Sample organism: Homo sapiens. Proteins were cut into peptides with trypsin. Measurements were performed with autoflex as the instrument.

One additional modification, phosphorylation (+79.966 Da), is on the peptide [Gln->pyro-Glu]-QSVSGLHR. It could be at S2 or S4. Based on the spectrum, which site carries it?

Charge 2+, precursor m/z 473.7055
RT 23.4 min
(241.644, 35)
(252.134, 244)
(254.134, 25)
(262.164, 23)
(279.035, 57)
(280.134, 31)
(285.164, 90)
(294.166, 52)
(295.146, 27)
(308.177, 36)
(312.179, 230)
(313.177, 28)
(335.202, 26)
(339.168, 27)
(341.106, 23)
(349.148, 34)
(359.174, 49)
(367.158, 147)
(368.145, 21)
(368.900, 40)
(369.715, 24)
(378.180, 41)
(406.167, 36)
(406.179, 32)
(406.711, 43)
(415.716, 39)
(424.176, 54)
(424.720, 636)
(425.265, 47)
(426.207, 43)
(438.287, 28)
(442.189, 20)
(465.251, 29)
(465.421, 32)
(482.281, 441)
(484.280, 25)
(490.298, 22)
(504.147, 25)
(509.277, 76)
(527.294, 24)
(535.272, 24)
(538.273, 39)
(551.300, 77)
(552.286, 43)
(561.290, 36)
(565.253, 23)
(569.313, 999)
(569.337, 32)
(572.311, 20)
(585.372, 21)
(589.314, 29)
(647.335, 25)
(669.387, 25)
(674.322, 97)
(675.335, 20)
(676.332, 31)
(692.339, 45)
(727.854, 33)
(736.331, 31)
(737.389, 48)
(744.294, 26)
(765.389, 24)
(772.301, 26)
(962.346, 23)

S2, not S4, is consistent with b2 at 279.035, y5²⁺ at 285.164 and y5 at 569.313. Modified at S2: [Gln->pyro-Glu]-QS[Phospho]VSGLHR.

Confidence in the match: very high
Fragment annotation: {"241.644": "y4²⁺", "279.035": "b2", "280.134": "b3-H3PO4", "285.164": "y5²⁺", "294.166": "y2-H2O", "295.146": "y2-NH3", "312.179": "y2", "367.158": "b4-H3PO4", "424.176": "b5-H3PO4", "424.720": "parent-H3PO4²⁺", "425.265": "y3", "465.251": "y4-NH3", "482.281": "y4", "504.147": "b5-H2O", "551.300": "y5-H2O", "552.286": "y5-NH3", "569.313": "y5", "674.322": "b7-H3PO4", "772.301": "b7"}